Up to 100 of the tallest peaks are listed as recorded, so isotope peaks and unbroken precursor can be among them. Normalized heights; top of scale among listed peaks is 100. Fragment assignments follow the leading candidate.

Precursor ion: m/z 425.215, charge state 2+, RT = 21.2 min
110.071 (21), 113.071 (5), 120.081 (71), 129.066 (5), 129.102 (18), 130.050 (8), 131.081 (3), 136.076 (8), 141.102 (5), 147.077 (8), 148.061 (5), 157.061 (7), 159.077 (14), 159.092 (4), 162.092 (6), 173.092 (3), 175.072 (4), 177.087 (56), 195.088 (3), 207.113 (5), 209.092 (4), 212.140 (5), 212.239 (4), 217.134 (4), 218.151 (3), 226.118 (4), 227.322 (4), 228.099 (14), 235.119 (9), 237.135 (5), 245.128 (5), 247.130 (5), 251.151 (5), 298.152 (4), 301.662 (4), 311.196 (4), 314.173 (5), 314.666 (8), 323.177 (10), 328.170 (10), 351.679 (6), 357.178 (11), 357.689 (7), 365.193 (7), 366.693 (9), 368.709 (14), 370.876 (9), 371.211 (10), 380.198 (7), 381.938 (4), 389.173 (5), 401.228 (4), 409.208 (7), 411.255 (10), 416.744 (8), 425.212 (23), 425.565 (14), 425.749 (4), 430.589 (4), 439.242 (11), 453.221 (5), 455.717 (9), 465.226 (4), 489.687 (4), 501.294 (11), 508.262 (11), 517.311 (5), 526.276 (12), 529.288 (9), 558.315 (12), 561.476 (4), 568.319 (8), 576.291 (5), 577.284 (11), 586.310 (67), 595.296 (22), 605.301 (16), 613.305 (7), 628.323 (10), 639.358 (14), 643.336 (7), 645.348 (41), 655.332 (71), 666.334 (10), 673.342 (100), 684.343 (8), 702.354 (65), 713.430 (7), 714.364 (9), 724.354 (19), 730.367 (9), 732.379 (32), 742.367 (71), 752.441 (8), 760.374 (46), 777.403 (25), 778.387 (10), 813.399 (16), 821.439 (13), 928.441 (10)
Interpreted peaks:
y2 +SA 177.087
y7 605.301
y8 +P 702.354
y8 2+ 351.679
b2 +FP 245.128
b3 +R 401.228
b5 +GA 529.288
b6 +G 586.310
b7 +S 673.342
b8 +S 760.374
y2-H2O 159.077
y8-H2O 684.343
b7-H2O 655.332
b7-H2O 2+ 328.170
b8-H2O 742.367
a2 217.134
a5 501.294
a6 558.315
a7 645.348
a8 732.379
prec 2+ 425.212
internal GA 129.066
internal SS-CO 147.077
internal SS-H2O 157.061
internal SS 175.072
internal PRGAG 439.242
internal PRGAGS 526.276
F immonium 120.081
Proposed sequence: FPRGAGSSA (confidence 99%)
PTMs: none
Calculated mass: 848.4141 Da
Matched intensity: 57%
Bonds covered: 7 of 8
Protein: Decreased expression in renal and prostate cancer protein (DERPC, P0CG12)
Protein positions: 362-370
Organism: Homo sapiens
Observed mass: 848.415 Da

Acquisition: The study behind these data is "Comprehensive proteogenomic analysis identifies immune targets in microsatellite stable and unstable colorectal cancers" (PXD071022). The sample originates from Homo sapiens. Conditions of this sample: material: primary tumor tissue (colon); clinical group: colorectal adenocarcinoma; extract: HLA class I peptides (W6/32 immunoprecipitation). Keep in mind that nobody digested this sample with a protease before measuring it. MS instrument: Orbitrap Ascend.